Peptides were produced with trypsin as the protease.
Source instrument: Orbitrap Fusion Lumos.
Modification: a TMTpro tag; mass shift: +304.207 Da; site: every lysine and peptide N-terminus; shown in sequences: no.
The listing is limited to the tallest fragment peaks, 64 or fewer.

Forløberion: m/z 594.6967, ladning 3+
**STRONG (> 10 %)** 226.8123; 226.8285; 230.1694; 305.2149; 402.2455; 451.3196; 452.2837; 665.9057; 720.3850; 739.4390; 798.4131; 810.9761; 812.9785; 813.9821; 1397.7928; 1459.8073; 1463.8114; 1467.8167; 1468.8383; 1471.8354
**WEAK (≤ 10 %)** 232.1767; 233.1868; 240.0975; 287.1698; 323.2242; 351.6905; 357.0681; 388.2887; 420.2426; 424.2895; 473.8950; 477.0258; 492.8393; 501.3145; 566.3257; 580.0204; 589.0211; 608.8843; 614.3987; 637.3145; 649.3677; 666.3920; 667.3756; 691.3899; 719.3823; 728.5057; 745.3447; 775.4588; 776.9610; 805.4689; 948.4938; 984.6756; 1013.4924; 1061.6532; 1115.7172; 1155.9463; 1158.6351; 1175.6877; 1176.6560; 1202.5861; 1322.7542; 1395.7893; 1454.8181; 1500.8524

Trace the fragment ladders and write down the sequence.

The precursor has m/z 594.6967 and charge 3+, which gives a neutral mass of 1781.068 Da.

y ladder from the C-terminus, baseline water + proton = 19.018:
y1 451.3196: +432.3018 = K(+304.21)
y3 984.6756: +533.3560 = a gap, perhaps K(+304.21) + T
y4 1115.7172: +131.0416 = M
Step from the final y ion to the whole peptide (MH+): 666.36 = an unresolved gap

In the b series, reading runs from the N-terminus and begins at a proton (1.007):
b1 452.2837: +451.2764 = F with the terminal +304.21
b2 566.3257: +114.0420 = N
b3 667.3756: +101.0499 = T
b4 798.4131: +131.0375 = M
Gap from the last b ion to MH+ - H2O: 965.65 = an unresolved gap

The steps fix FNTM(533.3560 Da)K, where a mass stands for residues that they leave open.

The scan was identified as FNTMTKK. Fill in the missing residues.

- TK[TMTpro]: calculated 533.350, observed 533.3560
Calculated mass 1781.069 Da; observed 1781.068 Da.

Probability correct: 98%
Interpreted peaks: 451.32 = y1, 984.68 = y3, 492.84 = y3^2, 1115.72 = y4, 608.88 = y5^2, 665.91 = y6^2, 452.28 = b1, 566.33 = b2, 667.38 = b3, 798.41 = b4, 666.39 = b6^2, 649.37 = b3-H2O, 424.29 = a1, 589.02 = precursor-NH3^3, 305.21 = cleaved tag